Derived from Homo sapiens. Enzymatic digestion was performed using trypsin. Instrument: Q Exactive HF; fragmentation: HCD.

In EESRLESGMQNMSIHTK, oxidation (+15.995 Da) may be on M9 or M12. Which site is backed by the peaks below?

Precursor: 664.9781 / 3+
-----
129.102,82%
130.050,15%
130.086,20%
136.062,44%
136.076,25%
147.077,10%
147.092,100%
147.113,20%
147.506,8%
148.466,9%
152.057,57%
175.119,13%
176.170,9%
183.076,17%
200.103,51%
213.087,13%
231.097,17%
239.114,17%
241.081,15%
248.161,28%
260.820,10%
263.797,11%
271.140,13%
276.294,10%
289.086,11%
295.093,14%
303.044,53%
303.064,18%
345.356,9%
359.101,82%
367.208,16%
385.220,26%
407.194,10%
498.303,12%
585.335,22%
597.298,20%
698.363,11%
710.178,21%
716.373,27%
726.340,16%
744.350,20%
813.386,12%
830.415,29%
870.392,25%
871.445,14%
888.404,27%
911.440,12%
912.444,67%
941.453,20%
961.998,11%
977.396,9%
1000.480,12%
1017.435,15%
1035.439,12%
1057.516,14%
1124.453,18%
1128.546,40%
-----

Take y6 at 716.373, y7 at 830.415 and b9 at 1035.439: this evidence fits M9 and not M12. The modification is placed on M9, which gives EESRLESGM(ox)QNMSIHTK.

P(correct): 99%
Fragment assignments:
129.102: y1-H2O
130.086: y1-NH3
147.113: y1
231.097: a2
241.081: b2-H2O
248.161: y2
367.208: y3-H2O
385.220: y3
407.194: b7-H2O++
498.303: y4
585.335: y5
597.298: b5-H2O
698.363: y6-H2O
716.373: y6
726.340: b6-H2O
744.350: b6
830.415: y7
870.392: b8-H2O
888.404: b8
941.453: y8-NH3
1017.435: b9-H2O
1035.439: b9